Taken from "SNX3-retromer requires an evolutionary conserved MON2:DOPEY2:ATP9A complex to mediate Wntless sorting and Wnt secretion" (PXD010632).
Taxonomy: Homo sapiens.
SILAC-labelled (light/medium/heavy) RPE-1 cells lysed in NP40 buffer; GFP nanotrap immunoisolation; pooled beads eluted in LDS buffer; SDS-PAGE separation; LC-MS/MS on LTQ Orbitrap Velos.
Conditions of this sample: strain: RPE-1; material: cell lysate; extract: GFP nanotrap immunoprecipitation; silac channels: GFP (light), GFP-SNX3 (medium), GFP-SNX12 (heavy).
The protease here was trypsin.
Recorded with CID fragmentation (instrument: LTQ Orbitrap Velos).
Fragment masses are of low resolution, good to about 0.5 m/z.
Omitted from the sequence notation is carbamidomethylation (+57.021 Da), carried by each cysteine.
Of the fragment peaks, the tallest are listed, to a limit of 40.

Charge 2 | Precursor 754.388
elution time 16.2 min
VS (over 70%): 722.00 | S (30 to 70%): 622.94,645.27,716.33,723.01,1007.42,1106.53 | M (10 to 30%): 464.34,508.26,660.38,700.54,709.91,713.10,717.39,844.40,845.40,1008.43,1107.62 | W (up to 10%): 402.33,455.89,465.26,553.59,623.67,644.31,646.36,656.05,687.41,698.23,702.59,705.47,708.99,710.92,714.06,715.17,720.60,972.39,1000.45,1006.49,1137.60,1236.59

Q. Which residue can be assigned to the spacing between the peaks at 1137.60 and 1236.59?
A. The spacing of 98.99 matches valine (V), whose residue mass is 99.07.

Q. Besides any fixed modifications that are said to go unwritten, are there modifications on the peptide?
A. Yes - a heavy SILAC label on R13.

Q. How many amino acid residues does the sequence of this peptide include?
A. 13 amino acid residues.

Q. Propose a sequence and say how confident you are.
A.
1. STNVVYQAHHVSR(+10), probability 99%

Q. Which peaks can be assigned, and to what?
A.
402.33: b4
508.26: y4
645.27: y5
646.36: y5 M+1
660.38: y11(2+)
698.23: y6-H2O
716.33: y6
717.39: y6 M+1
844.40: y7
972.39: a9
1000.45: b9
1007.42: y8
1008.43: y8 M+1
1106.53: y9
1107.62: y9 M+1
1137.60: b10
1236.59: b11

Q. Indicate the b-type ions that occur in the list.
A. b4, b9, b10 and b11.

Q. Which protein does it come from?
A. Bifunctional 3'-phosphoadenosine 5'-phosphosulfate synthase 2 (PAPSS2, O95340), residues 15 to 27.

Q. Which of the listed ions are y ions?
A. y4, y5, y6, y7, y8, y9 and y11.

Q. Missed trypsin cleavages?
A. Missed sites: 0.